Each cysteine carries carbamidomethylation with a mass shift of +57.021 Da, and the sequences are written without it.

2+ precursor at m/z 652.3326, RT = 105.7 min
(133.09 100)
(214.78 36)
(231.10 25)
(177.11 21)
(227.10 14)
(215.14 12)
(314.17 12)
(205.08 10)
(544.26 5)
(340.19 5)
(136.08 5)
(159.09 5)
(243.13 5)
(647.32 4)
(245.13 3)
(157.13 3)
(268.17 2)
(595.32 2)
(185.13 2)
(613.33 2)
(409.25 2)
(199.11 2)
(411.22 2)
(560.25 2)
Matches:
- EIAIWFPELAD: secure, 99%
Mods: none
Explained intensity: 20%
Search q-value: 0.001
Precursor neutral mass: 1302.651 Da
Fragment matches:
- imm(W), 159.09
- y2, 205.08
- a2, 215.14
- b2, 243.13
- b3, 314.17
- b4-18, 409.25
- y5, 544.26
- b5-18, 595.32
- b5, 613.33

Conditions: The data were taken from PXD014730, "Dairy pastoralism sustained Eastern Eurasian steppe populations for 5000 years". Proteins were subjected to digestion with trypsin. Tandem mass spectra were obtained on Q Exactive.